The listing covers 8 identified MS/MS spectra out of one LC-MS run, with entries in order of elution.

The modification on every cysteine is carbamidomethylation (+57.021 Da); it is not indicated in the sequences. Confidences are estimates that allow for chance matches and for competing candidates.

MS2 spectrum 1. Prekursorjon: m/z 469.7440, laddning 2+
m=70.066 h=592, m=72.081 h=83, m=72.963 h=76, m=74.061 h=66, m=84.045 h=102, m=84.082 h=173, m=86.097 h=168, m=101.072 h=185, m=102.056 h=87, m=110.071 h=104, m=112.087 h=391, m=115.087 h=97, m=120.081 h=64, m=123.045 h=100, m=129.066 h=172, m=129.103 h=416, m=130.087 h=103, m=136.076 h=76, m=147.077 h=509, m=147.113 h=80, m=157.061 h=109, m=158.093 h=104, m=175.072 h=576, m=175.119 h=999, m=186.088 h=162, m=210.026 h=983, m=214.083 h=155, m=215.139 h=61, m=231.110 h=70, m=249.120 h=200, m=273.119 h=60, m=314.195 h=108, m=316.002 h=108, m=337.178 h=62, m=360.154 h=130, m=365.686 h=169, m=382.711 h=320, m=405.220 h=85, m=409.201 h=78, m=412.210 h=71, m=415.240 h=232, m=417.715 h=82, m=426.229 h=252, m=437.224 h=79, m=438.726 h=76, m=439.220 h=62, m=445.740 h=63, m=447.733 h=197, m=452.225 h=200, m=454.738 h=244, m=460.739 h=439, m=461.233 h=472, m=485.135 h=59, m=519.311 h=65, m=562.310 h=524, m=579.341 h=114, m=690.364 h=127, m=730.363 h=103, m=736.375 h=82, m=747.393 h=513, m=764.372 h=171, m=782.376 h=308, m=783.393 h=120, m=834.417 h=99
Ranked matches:
1. SSGQFTRR: probable, 90%
Mods: none
Formula: C38H63N15O13
Theoretical neutral mass: 937.4730 Da
Precursor error: +0.5 ppm
Share of listed intensity explained: 55%
Bonds covered: 4 of 7
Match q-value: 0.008
Source protein: 17.6 kDa class I heat shock protein 2 (HSP17.6B, Q9ZW31)
Assignments:
  74.061 T immonium
  84.045 Q-NH3 immonium
  101.072 Q immonium
  112.087 R-NH3 immonium
  120.081 F immonium
  147.077 a(2)
  157.061 b(2)-H2O
  158.093 y(1)-NH3
  175.072 b(2)
  175.119 y(1)
  186.088 GQ internal
  214.083 b(3)-H2O
  273.119 SGQ internal
  314.195 y(2)-NH3
  360.154 b(4)
  382.711 y(6)++
  415.240 y(3)-NH3
  417.715 y(7)-NH3++
  426.229 y(7)++
  460.739 prec-H2O++
  461.233 prec-NH3++
  562.310 y(4)-NH3
  579.341 y(4)
  690.364 y(5)-NH3
  736.375 a(7)
  747.393 y(6)-NH3
  764.372 b(7)
  834.417 y(7)-NH3

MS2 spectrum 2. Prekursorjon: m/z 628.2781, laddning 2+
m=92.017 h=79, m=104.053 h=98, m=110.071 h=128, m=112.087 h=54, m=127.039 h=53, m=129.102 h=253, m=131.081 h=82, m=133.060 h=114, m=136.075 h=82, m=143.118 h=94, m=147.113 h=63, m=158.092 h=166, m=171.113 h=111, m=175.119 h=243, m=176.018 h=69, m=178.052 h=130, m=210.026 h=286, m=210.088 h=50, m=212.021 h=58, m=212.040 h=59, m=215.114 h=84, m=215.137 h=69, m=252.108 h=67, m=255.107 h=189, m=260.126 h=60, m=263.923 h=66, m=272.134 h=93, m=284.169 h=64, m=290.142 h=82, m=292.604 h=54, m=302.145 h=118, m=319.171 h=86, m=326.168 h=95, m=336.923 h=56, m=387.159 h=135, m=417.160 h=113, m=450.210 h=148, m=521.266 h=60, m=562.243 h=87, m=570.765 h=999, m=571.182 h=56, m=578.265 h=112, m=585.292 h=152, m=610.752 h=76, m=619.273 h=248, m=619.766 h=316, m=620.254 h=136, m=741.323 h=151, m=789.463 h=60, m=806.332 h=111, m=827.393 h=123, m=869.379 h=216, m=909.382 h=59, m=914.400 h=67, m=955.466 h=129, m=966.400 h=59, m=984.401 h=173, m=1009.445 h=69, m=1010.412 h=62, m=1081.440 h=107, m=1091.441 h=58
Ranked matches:
1. DRDQYQMSGR: confident, 99%
Mods: none
Formula: C49H78N18O19S
Theoretical neutral mass: 1254.5411 Da
Precursor error: +0.4 ppm
Share of listed intensity explained: 54%
Bonds covered: 8 of 9
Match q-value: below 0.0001
Assignments:
  104.053 M immonium
  112.087 R-NH3 immonium
  136.075 Y immonium
  158.092 y(1)-NH3
  175.119 y(1)
  215.114 y(2)-NH3
  255.107 b(2)-NH3
  272.134 b(2)
  302.145 y(3)-NH3
  319.171 y(3)
  387.159 b(3)
  450.210 y(4)
  562.243 y(9)-NH3++
  570.765 y(9)++
  578.265 y(5)
  619.273 prec-H2O++
  619.766 prec-NH3++
  741.323 y(6)
  806.332 b(6)
  869.379 y(7)
  966.400 y(8)-H2O
  984.401 y(8)
  1081.440 b(9)

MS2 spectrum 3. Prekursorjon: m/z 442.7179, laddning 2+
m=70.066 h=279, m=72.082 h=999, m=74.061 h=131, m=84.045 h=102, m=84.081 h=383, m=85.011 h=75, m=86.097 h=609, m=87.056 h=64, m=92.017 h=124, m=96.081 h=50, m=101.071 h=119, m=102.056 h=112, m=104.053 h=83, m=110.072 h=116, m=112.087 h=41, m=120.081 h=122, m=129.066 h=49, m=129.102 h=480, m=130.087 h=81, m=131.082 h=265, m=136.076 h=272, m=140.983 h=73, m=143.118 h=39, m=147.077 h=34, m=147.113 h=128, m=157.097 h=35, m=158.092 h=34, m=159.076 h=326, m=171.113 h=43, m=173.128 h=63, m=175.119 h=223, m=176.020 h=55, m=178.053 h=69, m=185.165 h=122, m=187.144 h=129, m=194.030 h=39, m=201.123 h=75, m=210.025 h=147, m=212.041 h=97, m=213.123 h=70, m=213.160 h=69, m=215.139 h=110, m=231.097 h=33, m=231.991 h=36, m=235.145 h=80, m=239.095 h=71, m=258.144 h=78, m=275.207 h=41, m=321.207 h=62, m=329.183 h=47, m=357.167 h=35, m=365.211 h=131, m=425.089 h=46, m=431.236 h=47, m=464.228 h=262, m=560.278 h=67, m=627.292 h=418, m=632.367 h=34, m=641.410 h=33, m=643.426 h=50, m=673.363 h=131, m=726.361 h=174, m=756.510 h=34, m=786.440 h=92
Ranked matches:
1. SAVYSMAR: confident, 99%
Mods: none
Formula: C37H61N11O12S
Theoretical neutral mass: 883.4222 Da
Precursor error: -1.1 ppm
Share of listed intensity explained: 37%
Bonds covered: 4 of 7
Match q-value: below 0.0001
Assignments:
  72.082 V immonium
  104.053 M immonium
  112.087 R-NH3 immonium
  131.082 a(2)
  136.076 Y immonium
  158.092 y(1)-NH3
  159.076 b(2)
  175.119 y(1)
  258.144 b(3)
  464.228 y(4)
  627.292 y(5)
  726.361 y(6)

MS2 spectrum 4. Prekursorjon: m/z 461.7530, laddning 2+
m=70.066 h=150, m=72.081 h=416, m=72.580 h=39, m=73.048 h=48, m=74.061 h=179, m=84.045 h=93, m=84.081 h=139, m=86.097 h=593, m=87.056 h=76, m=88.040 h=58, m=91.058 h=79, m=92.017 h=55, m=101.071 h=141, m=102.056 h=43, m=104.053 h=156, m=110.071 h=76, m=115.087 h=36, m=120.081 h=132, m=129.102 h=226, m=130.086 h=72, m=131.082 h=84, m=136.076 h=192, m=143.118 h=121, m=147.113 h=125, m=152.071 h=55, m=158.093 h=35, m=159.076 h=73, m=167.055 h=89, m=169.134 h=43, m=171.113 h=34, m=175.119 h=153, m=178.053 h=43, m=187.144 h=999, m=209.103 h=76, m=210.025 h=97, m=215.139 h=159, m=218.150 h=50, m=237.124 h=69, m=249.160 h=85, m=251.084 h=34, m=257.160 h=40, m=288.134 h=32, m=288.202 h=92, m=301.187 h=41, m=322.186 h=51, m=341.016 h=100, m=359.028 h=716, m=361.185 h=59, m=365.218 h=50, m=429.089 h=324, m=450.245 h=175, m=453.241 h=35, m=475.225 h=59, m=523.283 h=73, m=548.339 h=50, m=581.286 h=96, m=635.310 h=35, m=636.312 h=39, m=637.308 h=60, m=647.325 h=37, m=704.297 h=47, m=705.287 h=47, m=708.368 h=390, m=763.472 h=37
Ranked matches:
1. TLGQGTFAK: confident, 99%
Mods: none
Formula: C41H67N11O13
Theoretical neutral mass: 921.4920 Da
Precursor error: -0.6 ppm
Share of listed intensity explained: 43%
Bonds covered: 5 of 8
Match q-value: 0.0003
Assignments:
  74.061 a(1)
  84.045 Q-NH3 immonium
  84.081 K-NH3 immonium
  86.097 L/I immonium
  101.071 Q immonium
  120.081 F immonium
  129.102 y(1)-H2O
  130.086 y(1)-NH3
  147.113 y(1)
  187.144 a(2)
  215.139 b(2)
  218.150 y(2)
  365.218 y(3)
  453.241 prec-NH3++
  523.283 y(5)
  708.368 y(7)

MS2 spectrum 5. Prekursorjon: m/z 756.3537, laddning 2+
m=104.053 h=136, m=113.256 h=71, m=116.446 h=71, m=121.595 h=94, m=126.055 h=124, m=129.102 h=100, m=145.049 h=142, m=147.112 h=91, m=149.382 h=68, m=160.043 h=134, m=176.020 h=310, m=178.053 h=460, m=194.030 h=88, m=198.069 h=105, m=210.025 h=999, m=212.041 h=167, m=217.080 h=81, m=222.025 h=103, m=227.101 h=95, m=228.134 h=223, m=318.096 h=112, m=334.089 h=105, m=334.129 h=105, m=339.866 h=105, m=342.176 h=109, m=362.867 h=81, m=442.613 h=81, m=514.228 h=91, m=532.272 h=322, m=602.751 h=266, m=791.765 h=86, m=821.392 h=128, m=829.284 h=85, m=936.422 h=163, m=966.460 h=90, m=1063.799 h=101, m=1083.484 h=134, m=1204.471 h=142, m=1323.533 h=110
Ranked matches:
1. LNNSFDTSTPNSSK: confident, 99%
Mods: none
Formula: C62H98N18O26
Theoretical neutral mass: 1510.6900 Da
Precursor error: +1.9 ppm
Share of listed intensity explained: 21%
Bonds covered: 7 of 13
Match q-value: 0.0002
Assignments:
  129.102 y(1)-H2O
  147.112 y(1)
  228.134 b(2)
  342.176 b(3)
  532.272 y(5)
  821.392 y(8)
  936.422 y(9)
  1083.484 y(10)

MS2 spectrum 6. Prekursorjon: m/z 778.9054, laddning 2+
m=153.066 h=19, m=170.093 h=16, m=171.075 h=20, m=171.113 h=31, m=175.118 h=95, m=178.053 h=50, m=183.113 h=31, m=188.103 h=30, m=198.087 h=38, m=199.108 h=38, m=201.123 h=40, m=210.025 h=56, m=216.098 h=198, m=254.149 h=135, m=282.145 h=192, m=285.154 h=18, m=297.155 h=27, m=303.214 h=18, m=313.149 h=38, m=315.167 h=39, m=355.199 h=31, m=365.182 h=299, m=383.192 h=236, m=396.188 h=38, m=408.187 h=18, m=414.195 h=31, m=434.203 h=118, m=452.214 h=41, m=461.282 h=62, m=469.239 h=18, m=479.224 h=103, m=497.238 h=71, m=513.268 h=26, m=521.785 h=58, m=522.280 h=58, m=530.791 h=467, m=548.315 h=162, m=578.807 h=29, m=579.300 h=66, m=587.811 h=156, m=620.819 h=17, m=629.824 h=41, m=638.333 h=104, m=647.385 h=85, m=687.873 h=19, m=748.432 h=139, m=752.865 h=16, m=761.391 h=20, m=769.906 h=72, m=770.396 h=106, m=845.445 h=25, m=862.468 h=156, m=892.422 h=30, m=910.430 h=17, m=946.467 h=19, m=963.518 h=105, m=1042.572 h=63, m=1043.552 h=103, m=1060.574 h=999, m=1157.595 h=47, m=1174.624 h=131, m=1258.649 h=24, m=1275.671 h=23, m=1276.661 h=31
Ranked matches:
1. [Gln->pyro-Glu]-QAVTNPTNTVSGTKR: confident, 99%
Mods: cyclisation to pyroglutamate on the N-terminus
Formula: C64H109N21O24
Theoretical neutral mass: 1555.7954 Da
Precursor error: +0.5 ppm
Share of listed intensity explained: 91%
Bonds covered: 12 of 14
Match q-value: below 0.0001
Assignments:
  171.113 AV internal
  175.118 y(1)
  183.113 VT-H2O internal
  188.103 TN-CO internal
  198.087 TN-H2O internal
  199.108 PT internal
  201.123 VT internal
  216.098 TN internal
  254.149 a(3)
  282.145 b(3)
  297.155 VTN-H2O internal
  303.214 y(2)
  313.149 TNP internal
  315.167 VTN internal
  355.199 a(4)
  365.182 b(4)-H2O
  383.192 b(4)
  414.195 TNPT internal
  461.282 y(4)
  469.239 a(5)
  479.224 b(5)-H2O
  497.238 b(5)
  513.268 PTNTV internal
  521.785 y(10)-H2O++
  522.280 y(10)-NH3++
  530.791 y(10)++
  548.315 y(5)
  578.807 y(11)-H2O++
  579.300 y(11)-NH3++
  587.811 y(11)++
  629.824 y(12)-NH3++
  638.333 y(12)++
  647.385 y(6)
  687.873 y(13)++
  748.432 y(7)
  769.906 prec-H2O++
  770.396 prec-NH3++
  845.445 y(8)-NH3
  862.468 y(8)
  892.422 b(9)-H2O
  910.430 b(9)
  963.518 y(9)
  1042.572 y(10)-H2O
  1043.552 y(10)-NH3
  1060.574 y(10)
  1157.595 y(11)-NH3
  1174.624 y(11)
  1258.649 y(12)-NH3
  1275.671 y(12)

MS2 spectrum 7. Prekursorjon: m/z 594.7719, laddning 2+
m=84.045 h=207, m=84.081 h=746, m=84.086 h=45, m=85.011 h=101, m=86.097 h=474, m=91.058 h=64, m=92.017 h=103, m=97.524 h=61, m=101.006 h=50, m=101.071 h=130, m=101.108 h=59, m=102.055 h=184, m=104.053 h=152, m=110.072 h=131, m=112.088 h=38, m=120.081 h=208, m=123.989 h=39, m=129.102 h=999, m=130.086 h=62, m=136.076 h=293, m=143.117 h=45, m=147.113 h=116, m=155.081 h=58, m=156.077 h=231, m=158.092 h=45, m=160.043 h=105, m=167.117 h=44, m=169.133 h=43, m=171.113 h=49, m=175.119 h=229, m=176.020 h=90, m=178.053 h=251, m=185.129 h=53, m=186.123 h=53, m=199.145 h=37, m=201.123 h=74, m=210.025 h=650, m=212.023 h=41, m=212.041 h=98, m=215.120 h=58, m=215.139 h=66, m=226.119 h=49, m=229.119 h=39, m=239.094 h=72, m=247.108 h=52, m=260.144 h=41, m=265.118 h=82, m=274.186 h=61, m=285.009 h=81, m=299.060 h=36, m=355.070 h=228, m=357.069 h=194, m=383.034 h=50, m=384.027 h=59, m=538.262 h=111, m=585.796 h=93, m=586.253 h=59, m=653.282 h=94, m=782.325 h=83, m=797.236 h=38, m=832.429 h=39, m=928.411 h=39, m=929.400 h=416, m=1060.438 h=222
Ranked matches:
1. KMFEDAYER: confident, 99%
Mods: none
Formula: C52H77N13O17S
Theoretical neutral mass: 1187.5281 Da
Precursor error: +1.0 ppm
Share of listed intensity explained: 36%
Bonds covered: 6 of 8
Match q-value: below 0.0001
Assignments:
  84.045 E-H2O immonium
  84.081 K-NH3 immonium
  101.108 a(1)
  102.055 E immonium
  104.053 M immonium
  112.088 R-NH3 immonium
  120.081 F immonium
  136.076 Y immonium
  158.092 y(1)-NH3
  175.119 y(1)
  260.144 b(2)
  538.262 y(4)
  586.253 prec-NH3++
  653.282 y(5)
  782.325 y(6)
  929.400 y(7)
  1060.438 y(8)

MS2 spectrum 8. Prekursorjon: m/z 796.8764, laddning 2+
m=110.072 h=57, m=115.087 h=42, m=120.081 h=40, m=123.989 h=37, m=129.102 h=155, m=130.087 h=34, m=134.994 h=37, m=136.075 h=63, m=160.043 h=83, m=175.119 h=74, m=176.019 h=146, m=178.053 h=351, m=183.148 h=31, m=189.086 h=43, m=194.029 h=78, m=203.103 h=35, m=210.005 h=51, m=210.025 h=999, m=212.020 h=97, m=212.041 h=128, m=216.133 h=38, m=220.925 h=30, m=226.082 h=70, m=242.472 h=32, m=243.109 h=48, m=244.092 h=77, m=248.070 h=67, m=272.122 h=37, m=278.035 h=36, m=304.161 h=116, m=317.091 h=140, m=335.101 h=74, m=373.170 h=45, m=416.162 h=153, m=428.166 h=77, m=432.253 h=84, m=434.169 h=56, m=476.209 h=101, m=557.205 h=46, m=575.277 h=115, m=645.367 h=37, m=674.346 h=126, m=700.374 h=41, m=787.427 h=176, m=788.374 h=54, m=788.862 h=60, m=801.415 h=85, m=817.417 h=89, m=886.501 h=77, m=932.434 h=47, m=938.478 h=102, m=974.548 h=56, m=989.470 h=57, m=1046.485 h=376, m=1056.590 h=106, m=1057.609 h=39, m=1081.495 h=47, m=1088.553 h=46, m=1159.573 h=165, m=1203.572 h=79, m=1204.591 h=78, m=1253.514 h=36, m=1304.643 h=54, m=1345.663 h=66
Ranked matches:
1. SCSVIGGDGDNVGSLR: probable, 90%
Mods: only the fixed ones
Formula: C62H105N21O26S
Theoretical neutral mass: 1591.7260 Da
Precursor error: +7.7 ppm
Share of listed intensity explained: 24%
Bonds covered: 10 of 15
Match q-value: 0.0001
Assignments:
  175.119 y(1)
  248.070 b(2)
  317.091 b(3)-H2O
  335.101 b(3)
  416.162 b(4)-H2O
  432.253 y(4)
  434.169 b(4)
  645.367 y(6)
  817.417 y(8)
  932.434 y(9)
  989.470 y(10)
  1046.485 y(11)
  1159.573 y(12)
  1345.663 y(14)

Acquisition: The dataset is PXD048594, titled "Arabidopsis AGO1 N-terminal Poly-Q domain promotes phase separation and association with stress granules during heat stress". Sample: Arabidopsis thaliana. Recorded for this sample: material: seedlings, GFP immunoprecipitate. Proteolysis was carried out with trypsin. Mass spectrometer: Q Exactive Plus.